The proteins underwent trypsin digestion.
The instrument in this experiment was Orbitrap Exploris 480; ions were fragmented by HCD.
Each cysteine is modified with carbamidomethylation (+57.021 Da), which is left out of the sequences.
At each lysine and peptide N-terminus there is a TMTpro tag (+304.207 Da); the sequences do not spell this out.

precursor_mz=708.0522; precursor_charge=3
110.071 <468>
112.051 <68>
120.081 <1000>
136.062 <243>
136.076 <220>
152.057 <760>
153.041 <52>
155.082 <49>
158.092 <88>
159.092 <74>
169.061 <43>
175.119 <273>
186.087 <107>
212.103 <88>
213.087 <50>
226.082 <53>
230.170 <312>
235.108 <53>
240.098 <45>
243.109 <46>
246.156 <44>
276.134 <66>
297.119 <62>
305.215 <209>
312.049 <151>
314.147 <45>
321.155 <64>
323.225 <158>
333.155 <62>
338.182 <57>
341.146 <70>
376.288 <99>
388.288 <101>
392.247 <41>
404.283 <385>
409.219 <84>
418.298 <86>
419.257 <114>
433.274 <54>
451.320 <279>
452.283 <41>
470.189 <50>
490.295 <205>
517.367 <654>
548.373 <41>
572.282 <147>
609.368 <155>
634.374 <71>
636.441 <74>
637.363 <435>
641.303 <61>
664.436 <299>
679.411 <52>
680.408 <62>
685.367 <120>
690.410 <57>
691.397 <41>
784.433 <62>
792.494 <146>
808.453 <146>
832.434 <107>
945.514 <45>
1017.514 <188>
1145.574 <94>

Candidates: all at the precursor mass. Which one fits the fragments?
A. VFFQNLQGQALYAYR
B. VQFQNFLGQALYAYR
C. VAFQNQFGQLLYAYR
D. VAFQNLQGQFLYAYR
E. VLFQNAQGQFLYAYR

Choice E (VLFQNAQGQFLYAYR). Matched fragment ions of the b and y series: 6 for A, 7 for B, 6 for C, 9 for D and 12 for E.

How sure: high
Identified fragments:
120.081	F immonium
136.076	Y immonium
158.092	y1-NH3
175.119	y1
186.087	int NA
235.108	int YA
243.109	int QN
276.134	int FQ
305.215	tag ion
314.147	int QNA
321.155	y2-NH3
333.155	int GQF
338.182	y2
376.288	a1
404.283	b1
409.219	y3
517.367	b2
572.282	y4
636.441	a3
664.436	b3
685.367	y5
792.494	b4
832.434	y6
1017.514	y8
1145.574	y9